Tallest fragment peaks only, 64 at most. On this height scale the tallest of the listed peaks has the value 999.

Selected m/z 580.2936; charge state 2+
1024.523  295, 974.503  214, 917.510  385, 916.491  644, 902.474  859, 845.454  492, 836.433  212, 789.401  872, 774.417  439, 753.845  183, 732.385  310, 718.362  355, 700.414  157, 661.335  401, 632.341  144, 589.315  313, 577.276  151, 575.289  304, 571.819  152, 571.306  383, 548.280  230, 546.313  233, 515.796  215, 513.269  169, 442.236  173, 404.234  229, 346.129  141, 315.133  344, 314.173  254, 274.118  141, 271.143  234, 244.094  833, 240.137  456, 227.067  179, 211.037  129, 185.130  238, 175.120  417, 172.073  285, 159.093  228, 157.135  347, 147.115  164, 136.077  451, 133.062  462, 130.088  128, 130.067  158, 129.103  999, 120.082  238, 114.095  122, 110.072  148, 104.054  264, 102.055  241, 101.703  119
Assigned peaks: 129.103 -> y1-H2O | 130.088 -> y1-NH3 | 147.115 -> y1 | 159.093 -> imm(W) | 227.067 -> b2-NH3 | 244.094 -> b2 | 271.143 -> internal QAA | 315.133 -> b3 | 404.234 -> y3 | 546.313 -> y5 | 661.335 -> y6 | 774.417 -> y7 | 845.454 -> y8 | 916.491 -> y9
Best candidate: DQAALDAAWAK (prob. 99%)
Mods: none
Formula: C51H78N14O17
Calculated monoisotopic mass: 1158.5669 Da
Intensity explained: 34%
Backbone bonds with an ion: 7 of 10
Source protein: Precorrin-2 C(20)-methyltransferase (cobI, A0A4V0YR17)
Order not shown by the fragments: D1-Q2, W9-A10

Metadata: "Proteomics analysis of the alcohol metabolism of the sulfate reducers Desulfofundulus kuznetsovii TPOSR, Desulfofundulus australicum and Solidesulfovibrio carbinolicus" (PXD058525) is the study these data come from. Protein cleavage by trypsin. Instrument used: Orbitrap Exploris 480. Fragmentation used: HCD.